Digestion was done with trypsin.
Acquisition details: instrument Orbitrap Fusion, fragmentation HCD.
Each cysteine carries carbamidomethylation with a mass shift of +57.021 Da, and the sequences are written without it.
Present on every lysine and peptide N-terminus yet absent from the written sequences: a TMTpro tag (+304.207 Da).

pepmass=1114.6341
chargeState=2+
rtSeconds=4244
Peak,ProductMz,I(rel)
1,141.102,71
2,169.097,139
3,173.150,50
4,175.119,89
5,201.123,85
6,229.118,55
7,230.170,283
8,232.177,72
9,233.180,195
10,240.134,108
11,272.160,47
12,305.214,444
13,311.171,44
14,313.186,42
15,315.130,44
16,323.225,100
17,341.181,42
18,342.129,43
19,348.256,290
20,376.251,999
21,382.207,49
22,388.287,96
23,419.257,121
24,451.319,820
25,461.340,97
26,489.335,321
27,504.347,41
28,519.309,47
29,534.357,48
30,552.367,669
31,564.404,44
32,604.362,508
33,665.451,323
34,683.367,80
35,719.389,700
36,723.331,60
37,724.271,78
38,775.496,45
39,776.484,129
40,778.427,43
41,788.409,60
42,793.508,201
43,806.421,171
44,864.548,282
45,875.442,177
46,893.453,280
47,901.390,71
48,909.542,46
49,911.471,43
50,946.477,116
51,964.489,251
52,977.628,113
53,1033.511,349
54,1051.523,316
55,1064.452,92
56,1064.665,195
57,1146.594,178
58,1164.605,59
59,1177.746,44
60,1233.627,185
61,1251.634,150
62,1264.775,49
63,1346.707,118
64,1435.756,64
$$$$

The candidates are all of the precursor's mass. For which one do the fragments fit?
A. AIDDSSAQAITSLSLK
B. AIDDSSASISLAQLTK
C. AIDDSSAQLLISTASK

Answer: B
Totals of matched b and y ions: 10 for A, 20 for B and 9 for C.

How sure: 99%
Ions assigned:
  201.123 int SI
  229.118 int ID
  272.160 int ASI
  305.214 intact tag
  313.186 int LAQ
  348.256 a1
  376.251 b1
  451.319 y1
  461.340 a2
  489.335 b2
  534.357 y2-18
  552.367 y2
  604.362 b3
  665.451 y3
  719.389 b4
  775.496 y4-18
  776.484 y4-17
  778.427 a5
  788.409 b5-18
  793.508 y4
  806.421 b5
  864.548 y5
  875.442 b6-18
  893.453 b6
  946.477 b7-18
  964.489 b7
  977.628 y6
  1033.511 b8-18
  1051.523 b8
  1064.665 y7
  1146.594 b9-18
  1164.605 b9
  1177.746 y8
  1233.627 b10-18
  1251.634 b10
  1264.775 y9
  1346.707 b11-18
  1435.756 b12